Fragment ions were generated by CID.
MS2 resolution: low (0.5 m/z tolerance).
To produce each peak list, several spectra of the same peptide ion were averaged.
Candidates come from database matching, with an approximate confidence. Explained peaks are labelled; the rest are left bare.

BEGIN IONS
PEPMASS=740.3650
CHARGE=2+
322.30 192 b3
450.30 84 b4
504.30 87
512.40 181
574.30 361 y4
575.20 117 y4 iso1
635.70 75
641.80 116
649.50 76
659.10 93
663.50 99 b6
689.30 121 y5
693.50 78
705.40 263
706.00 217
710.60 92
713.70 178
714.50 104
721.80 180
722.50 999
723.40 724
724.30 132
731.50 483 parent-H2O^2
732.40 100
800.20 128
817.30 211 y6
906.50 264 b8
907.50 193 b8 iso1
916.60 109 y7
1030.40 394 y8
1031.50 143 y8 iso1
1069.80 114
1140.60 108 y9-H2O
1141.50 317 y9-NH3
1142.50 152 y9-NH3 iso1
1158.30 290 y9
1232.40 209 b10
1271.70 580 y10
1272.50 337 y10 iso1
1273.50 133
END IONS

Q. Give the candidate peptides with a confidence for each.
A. AHIQNVQDYYTK - 99%

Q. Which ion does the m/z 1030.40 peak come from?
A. At m/z 1030.40: y8, corresponding to the last 8 residues (NVQDYYTK), charge 1+.

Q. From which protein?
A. U1 small nuclear ribonucleoprotein C (usp103, Q9P794), residues 29 to 40.

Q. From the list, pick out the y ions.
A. y4, y5, y6, y7, y8, y9 and y10.

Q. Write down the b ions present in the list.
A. b3, b4, b6, b8 and b10.